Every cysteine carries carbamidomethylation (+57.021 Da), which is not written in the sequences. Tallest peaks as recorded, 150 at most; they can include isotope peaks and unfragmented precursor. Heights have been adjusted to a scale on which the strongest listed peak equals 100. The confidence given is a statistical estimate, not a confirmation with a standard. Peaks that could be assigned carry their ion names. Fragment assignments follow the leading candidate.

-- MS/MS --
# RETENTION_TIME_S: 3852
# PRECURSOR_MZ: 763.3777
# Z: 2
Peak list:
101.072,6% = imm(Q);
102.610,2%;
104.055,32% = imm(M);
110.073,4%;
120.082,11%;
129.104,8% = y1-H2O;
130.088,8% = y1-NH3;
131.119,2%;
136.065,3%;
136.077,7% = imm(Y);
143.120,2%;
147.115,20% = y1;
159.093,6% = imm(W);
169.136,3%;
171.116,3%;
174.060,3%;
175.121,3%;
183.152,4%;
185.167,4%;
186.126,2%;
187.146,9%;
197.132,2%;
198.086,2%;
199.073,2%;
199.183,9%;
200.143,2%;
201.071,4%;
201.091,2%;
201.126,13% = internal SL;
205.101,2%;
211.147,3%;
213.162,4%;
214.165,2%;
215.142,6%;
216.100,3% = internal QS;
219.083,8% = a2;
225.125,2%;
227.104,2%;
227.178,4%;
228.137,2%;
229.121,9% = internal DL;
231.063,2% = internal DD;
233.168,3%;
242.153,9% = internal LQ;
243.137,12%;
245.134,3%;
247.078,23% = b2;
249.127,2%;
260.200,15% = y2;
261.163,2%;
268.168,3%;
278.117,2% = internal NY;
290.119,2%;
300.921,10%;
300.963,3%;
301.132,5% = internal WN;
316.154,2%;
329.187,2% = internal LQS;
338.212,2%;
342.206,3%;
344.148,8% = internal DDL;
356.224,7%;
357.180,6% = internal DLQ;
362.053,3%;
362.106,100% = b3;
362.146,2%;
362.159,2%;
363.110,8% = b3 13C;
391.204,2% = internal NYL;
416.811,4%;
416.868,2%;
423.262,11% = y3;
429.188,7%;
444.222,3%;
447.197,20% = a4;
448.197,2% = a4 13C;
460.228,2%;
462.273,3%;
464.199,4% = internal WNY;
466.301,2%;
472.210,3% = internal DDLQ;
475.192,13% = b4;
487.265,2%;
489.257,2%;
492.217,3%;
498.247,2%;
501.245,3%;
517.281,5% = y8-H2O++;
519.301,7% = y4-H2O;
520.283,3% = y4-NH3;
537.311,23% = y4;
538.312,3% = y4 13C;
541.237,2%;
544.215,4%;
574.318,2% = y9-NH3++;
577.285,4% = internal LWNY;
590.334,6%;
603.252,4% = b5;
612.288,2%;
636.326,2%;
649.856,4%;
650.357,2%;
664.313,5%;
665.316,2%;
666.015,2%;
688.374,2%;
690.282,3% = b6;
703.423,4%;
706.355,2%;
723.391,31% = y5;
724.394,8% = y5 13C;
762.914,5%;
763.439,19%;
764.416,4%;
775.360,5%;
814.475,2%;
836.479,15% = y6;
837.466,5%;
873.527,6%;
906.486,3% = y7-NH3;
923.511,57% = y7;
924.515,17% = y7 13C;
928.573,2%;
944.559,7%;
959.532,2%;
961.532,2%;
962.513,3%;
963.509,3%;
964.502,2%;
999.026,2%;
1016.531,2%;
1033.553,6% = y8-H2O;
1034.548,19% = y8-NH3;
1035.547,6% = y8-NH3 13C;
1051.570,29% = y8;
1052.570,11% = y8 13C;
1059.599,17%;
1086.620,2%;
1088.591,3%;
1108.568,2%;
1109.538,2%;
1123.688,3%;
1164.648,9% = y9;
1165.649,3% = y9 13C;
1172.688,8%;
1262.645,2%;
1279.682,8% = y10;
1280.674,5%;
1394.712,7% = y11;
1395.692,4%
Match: MDDLQSLWNYLK
Match confidence: 0.90
Also possible: none found
Elemental formula: C69H104N16O21S | Calculated mass: 1524.7283 Da | Share of listed intensity explained: 64% | Protein match: Chromosomal replication initiator protein DnaA (dnaA, A0AAW9K941) | Species: Carnobacterium maltaromaticum | Neutral mass: 1524.741 Da | Order not fixed by the main ion series: none

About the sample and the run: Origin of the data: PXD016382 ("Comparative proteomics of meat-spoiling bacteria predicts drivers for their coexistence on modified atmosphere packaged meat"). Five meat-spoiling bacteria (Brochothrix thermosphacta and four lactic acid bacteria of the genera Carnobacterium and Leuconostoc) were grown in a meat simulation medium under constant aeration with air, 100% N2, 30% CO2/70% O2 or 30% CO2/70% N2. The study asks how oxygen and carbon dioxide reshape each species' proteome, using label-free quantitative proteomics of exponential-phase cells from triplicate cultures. Sample conditions: material: bacterial cells; medium: meat simulation medium; time: exponential growth phase. The protease used was trypsin. Tandem mass spectra were obtained on Q Exactive HF-X by means of HCD fragmentation.